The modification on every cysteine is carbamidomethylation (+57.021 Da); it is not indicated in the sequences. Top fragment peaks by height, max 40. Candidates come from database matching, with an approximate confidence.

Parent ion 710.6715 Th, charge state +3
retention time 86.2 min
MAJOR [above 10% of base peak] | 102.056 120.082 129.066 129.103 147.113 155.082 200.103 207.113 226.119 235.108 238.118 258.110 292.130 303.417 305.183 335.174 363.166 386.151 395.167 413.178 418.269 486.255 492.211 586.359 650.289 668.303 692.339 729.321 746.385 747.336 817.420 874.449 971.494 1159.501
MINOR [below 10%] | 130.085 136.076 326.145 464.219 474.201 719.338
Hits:
1. SFGAEPSAPGGGGSPGACPALGTK - 99%
Mods: only the fixed ones
Molecular formula: C90H140N26O32S
Precursor error: +3.7 ppm
Matched intensity: 87%
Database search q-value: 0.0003
Protein: Reticulon-3 (RTN3, O95197)
Neutral mass: 2128.993 Da
Residues whose order the peaks leave open: S1-F2, P6-A8, P9-S14, P19-A20, G22-T23
Matched peaks: 486.255 [y10^2], 971.494 [y10], 874.449 [y9], 207.113 [a2], 586.359 [y6], 129.103 [y1-18], 305.183 [y3], 292.130 [b3], 692.339 [y16^2], 413.178 [PGGGGS internal], 746.385 [y7], 155.082 [PG internal], 492.211 [b5], 747.336 [b8], 363.166 [b4], 147.113 [y1], 729.321 [b8-18], 235.108 [b2], 258.110 [GAE internal], 418.269 [y4], 226.119 [APG internal], 335.174 [a4], 386.151 [PGAC internal], 817.420 [y8], 120.082 [imm F], 1159.501 [b14], 129.066 [GA internal], 102.056 [imm E], 474.201 [b5-18], 326.145 [PGGGG internal], 130.085 [y1-17], 719.338 [y17-17^2]

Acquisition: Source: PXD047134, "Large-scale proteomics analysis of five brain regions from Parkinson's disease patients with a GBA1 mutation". Species sampled: Homo sapiens. Sample conditions: material: brain tissue; clinical group: idiopathic Parkinson's disease. Enzyme: trypsin. Instrument used: Q Exactive HF. Fragmentation used: HCD.